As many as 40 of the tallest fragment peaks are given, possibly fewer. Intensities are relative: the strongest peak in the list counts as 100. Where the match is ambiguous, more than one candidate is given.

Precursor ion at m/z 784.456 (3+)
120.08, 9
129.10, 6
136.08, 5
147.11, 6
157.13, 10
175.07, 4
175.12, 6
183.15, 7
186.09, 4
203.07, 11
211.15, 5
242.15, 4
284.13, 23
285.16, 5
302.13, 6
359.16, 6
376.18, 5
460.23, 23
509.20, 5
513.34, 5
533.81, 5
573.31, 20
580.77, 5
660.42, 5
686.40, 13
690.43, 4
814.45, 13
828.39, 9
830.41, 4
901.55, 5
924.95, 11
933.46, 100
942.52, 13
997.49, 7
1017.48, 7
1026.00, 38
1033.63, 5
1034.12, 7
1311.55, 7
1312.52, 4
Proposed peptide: LGDPVLRPFLQDVIQFGPLVK - high
Molecular formula: C112H179N27O28
Calculated mass: 2350.3413 Da
Share of listed intensity explained: 9%
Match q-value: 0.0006
Neutral mass: 2350.346 Da
Peak labels: 120.08 (Imm-F); 129.10 (y1-H2O); 147.11 (y1); 901.55 (y8); 1033.63 (y18^2); 513.34 (y5); 660.42 (y6)

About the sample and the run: Protease: trypsin. Tandem mass spectra were obtained by HCD.